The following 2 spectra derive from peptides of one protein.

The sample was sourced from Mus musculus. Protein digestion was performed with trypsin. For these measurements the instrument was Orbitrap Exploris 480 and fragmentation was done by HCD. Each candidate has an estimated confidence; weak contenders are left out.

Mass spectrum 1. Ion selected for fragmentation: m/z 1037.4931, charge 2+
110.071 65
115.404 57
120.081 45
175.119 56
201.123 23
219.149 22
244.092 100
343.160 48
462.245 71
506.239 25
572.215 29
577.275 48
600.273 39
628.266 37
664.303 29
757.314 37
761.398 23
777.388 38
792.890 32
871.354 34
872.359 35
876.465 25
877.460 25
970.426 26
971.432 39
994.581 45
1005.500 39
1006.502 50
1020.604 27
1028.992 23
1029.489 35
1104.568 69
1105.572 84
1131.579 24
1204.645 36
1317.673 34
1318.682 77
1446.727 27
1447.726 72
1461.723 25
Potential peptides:
* VFEDHENVVEVLSDWTR - 0.99
Explained peaks: 175.119 [y1 +R], 462.245 [y3 +WT], 577.275 [y4 +D], 664.303 [y5 +S], 777.388 [y6 +L], 876.465 [y7 +V], 1005.500 [y8 +E], 1104.568 [y9 +V], 1317.673 [y11 +NV], 1446.727 [y12 +E], 628.266 [b5], 757.314 [b6 +E], 871.354 [b7 +N], 970.426 [b8 +V], 219.149 [a2], 600.273 [a5], 1028.992 [prec-NH3++], 201.123 [int LS], 244.092 [int EN], 343.160 [int ENV], 110.071 [imm H], 120.081 [imm F], 872.359 [b7 M+1], 1029.489 [prec-NH3++ M+1], 1105.572 [y9 M+1]

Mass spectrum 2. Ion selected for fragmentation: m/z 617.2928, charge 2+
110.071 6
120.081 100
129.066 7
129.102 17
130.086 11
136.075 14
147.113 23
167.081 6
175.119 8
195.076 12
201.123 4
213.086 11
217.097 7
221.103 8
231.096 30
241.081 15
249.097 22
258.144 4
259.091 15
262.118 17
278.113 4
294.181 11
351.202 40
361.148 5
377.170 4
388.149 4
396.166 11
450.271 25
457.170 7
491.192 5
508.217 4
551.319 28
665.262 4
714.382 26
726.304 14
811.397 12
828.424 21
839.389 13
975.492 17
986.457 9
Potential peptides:
* EEFNYTVGFK - 0.99
Explained peaks: 147.113 [y1 +K], 294.181 [y2 +F], 351.202 [y3 +G], 450.271 [y4 +V], 551.319 [y5 +T], 714.382 [y6 +Y], 828.424 [y7 +N], 975.492 [y8 +F], 259.091 [b2 +EE], 129.102 [y1-H2O], 130.086 [y1-NH3], 811.397 [y7-NH3], 241.081 [b2-H2O], 388.149 [b3-H2O], 665.262 [b5-H2O], 231.096 [a2], 201.123 [int TV], 258.144 [int TVG], 262.118 [int FN], 278.113 [int NY], 120.081 [imm F], 136.075 [imm Y]

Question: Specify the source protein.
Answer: Amyloid beta A4 precursor protein-binding family B member 1-interacting protein (Apbb1ip, Q8R5A3).

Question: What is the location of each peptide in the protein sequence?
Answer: EEFNYTVGFK (41-50), VFEDHENVVEVLSDWTR (236-252).

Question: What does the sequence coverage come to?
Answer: Together they cover 27 out of 670 residues (4%).